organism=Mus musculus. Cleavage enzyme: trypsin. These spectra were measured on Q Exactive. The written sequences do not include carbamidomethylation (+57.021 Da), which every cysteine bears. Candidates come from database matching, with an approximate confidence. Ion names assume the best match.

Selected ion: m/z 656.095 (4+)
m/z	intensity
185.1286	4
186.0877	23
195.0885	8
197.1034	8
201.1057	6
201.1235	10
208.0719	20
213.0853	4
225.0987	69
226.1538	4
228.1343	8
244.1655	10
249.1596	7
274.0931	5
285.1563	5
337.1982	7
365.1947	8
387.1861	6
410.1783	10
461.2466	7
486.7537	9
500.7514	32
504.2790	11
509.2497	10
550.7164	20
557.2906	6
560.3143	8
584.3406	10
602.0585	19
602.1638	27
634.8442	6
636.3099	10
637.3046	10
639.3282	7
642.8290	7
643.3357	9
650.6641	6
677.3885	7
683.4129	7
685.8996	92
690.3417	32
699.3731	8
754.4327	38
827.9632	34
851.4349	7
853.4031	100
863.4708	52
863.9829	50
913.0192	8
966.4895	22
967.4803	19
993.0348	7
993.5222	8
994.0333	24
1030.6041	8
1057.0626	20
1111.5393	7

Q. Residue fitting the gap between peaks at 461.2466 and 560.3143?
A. Subtraction gives 99.0677, which matches the residue mass of valine (V) (99.0684).

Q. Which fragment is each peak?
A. {"y4": 461.25, "y5 +V": 560.31, "y9": 1030.60, "y12^2+ +PSR": 685.90, "y13^2+ +H": 754.43, "y14^2+ +F": 827.96, "y15^2+ +A": 863.47, "y16^2+ +V": 913.02, "y17^2+ +C": 993.03, "y18^2+ +Q": 1057.06, "b2 +SH": 225.10, "b4 +GQ": 410.18, "b5 +V": 509.25, "b6 +Q": 637.30, "y12-NH3^2+": 677.39, "a2": 197.10, "internal GQ": 186.09, "internal HG": 195.09, "internal QV": 228.13, "internal GQV": 285.16}

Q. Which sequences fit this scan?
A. SHGQVQCVAFHPSRPFLLVASQR (99%)